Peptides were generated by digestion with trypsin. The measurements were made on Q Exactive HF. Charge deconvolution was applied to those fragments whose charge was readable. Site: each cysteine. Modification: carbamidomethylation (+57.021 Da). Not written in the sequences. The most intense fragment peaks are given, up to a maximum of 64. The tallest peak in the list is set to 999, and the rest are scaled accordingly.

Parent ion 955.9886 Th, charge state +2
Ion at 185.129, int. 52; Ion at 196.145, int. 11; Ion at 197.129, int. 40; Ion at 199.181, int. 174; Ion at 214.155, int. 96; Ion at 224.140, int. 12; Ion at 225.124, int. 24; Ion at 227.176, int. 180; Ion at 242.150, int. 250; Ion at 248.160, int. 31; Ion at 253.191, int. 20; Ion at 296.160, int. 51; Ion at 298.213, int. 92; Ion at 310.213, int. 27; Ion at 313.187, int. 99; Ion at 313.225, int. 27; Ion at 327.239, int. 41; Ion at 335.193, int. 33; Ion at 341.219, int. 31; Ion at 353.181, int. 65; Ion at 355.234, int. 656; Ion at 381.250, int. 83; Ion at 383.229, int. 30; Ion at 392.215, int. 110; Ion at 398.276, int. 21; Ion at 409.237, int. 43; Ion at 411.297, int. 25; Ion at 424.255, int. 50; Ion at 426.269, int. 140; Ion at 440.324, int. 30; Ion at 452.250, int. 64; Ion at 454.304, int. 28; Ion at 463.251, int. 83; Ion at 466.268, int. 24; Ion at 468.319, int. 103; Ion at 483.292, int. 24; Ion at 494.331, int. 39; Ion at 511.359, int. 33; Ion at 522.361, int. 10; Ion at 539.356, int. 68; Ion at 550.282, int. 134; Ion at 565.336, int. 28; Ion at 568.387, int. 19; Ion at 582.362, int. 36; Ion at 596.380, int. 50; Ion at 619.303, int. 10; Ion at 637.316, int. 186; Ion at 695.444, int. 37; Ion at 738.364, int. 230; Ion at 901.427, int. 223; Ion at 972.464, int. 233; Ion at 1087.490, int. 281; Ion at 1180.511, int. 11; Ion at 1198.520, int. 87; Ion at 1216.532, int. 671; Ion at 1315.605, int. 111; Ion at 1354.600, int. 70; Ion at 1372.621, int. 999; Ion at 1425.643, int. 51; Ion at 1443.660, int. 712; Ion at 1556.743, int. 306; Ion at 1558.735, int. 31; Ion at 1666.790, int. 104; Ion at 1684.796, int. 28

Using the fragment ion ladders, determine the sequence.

The precursor is at m/z 955.9886, its charge is 2+, and its neutral mass is 1909.963 Da.

y ions, from the C-terminus, starting at water plus a proton (19.018):
y2 248.160: +229.142 = a gap (could be K + T, in either order)
y3 335.193: +87.033 = S
y4 392.215: +57.022 = G
y5 463.251: +71.036 = A
y6 550.282: +87.031 = S
y7 637.316: +87.034 = S
y8 738.364: +101.048 = T
y9 901.427: +163.063 = Y
y10 972.464: +71.037 = A
y11 1087.490: +115.026 = D
y12 1216.532: +129.042 = E
y13 1315.605: +99.073 = V
y14 1372.621: +57.016 = G
y15 1443.660: +71.039 = A
y16 1556.743: +113.083 = L/I
y17 1684.796: +128.053 = Q
How far from the last y ion to MH+? 226.17 = a mass that would fit L/I + L/I

Stepping through the b ions from the N-terminus, beginning from a proton (1.007):
b2 227.176: +226.169 = a mass that would fit L/I + L/I
b3 355.234: +128.058 = Q
b4 468.319: +113.085 = L/I
b5 539.356: +71.037 = A
b6 596.380: +57.024 = G
b7 695.444: +99.064 = V

Putting the steps together: <gap 226.169>QLAGVEDAYTSSAGS<gap 229.142>. This is not a full sequence. L stands for leucine or isoleucine, which have the same mass.

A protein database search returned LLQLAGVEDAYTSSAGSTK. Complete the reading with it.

226.169: LL, 226.168 by calculation
229.142: TK, 229.143 by calculation
Peptide mass: 1909.963 Da (calculated).

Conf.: very high, 99%
Assignments: int LA = 185.129, a2 = 199.181, int LQ-CO = 214.155, b2 = 227.176, int LQ = 242.150, y2 = 248.160, int QLA = 313.187, a3 = 327.239, y3 = 335.193, int LAGV = 341.219, b3 = 355.234, y4 = 392.215, int LQLA = 426.269, a4 = 440.324, y5 = 463.251, b4 = 468.319, a5 = 511.359, b5 = 539.356, y6 = 550.282, b6 = 596.380, y7-H2O = 619.303, y7 = 637.316, b7 = 695.444, y8 = 738.364, y9 = 901.427, y10 = 972.464, y11 = 1087.490, y12-H2O = 1198.520, y12 = 1216.532, y13 = 1315.605, y14 = 1372.621, y15-H2O = 1425.643, y15 = 1443.660, y16 = 1556.743, y17-H2O = 1666.790, y17 = 1684.796